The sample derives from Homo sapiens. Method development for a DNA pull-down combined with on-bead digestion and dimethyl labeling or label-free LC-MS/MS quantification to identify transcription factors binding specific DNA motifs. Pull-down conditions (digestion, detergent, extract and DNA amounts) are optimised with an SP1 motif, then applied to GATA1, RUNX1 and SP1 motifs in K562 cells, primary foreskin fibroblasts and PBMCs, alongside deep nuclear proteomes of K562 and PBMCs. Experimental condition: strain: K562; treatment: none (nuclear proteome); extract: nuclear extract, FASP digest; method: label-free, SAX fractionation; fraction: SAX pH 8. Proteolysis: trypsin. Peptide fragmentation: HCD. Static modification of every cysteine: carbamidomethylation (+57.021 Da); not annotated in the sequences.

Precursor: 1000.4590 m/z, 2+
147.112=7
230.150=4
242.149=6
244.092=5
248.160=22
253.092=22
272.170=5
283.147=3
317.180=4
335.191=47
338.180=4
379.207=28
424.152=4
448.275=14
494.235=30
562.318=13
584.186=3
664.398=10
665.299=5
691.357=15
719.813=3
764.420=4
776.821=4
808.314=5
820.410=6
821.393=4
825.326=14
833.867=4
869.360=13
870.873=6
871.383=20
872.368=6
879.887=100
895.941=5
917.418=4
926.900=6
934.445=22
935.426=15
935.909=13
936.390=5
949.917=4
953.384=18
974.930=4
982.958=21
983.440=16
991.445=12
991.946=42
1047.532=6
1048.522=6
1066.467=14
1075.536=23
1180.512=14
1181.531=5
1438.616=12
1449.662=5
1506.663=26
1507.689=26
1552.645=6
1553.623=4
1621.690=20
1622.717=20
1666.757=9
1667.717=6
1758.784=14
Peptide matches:
1. IQHN(deam)GNCQLNEENLSTK (confident)
PTMs: deamidation on N4; Molecular formula: C80H130N26O32S; Monoisotopic mass: 1998.9065 Da; Bonds covered: 15 of 16; Observed mass: 1998.903 Da
Interpreted peaks: y15^2 at 879.887 | y3 at 335.191 | prec-NH3^2 at 991.946 | b4 at 494.235 | b3 at 379.207 | y13 at 1506.663 | y8 at 934.445 | y2 at 248.160 | int(HN(deam)) at 253.092 | y14 at 1621.690 | y15-NH3^2 at 871.383 | b8 at 953.384 | y6 at 691.357 | b7 at 825.326 | b9 at 1066.467 | b10 at 1180.512 | y4 at 448.275 | y15 at 1758.784 | y5 at 562.318 | prec-H2O^2 at 991.445 | b12 at 1438.616 | y1 at 147.112 | b2 at 242.149 | b13 at 1552.645 | y9 at 1047.532 | y15-H2O^2 at 870.873 | y7 at 820.410 | b7-NH3 at 808.314 | y12 at 1449.662 | int(NE) at 244.092 | b6 at 665.299 | y3-H2O at 317.180 | y2-H2O at 230.150 | y8-NH3 at 917.418 | b13^2 at 776.821 | b12^2 at 719.813